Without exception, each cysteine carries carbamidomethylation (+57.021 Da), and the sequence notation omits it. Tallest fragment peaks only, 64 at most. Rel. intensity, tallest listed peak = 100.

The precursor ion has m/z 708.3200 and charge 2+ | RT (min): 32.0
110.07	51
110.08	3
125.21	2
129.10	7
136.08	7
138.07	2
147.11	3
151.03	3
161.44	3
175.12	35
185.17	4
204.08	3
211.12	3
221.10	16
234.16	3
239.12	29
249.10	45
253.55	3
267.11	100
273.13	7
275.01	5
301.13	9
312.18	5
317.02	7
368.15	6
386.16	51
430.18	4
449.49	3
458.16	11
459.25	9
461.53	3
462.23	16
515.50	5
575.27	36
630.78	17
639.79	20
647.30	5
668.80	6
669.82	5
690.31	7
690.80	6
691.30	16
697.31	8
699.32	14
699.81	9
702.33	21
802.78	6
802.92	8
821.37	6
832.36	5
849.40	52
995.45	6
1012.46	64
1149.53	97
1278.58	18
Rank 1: HEHYFNQ(+0.98)FHR [highly likely]; HEHYFN(+0.98)QFHR [less likely]
Formula: C65H82N20O17
Monoisotopic mass: 1414.6167 Da
Error: +6.2 ppm
Explained intensity: 77%
Backbone bonds with an ion: 8 of 9
From protein: Calreticulin-3 (CALR3, Q96L12)
Residues: 371-380
Measured neutral mass: 1414.625 Da
Order taken from the database: N6-Q7
Annotation, taking the likeliest candidate: [(175.12, "y1"), (312.18, "y2"), (459.25, "y3"), (702.33, "y5"), (849.40, "y6"), (1012.46, "y7"), (1149.53, "y8"), (575.27, "y8 2+"), (639.79, "y9 2+"), (267.11, "b2"), (995.45, "y7-NH3"), (630.78, "y9-H2O 2+"), (249.10, "b2-H2O"), (386.16, "b3-H2O"), (239.12, "a2"), (699.32, "prec-H2O 2+"), (699.81, "prec-NH3 2+"), (273.13, "internal-HY-CO"), (301.13, "internal-HY"), (430.18, "internal-EHY"), (110.07, "imm H"), (136.08, "imm Y")]

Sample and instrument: The specimen is from Homo sapiens. The sample was digested using trypsin. Precursor fragmentation: HCD.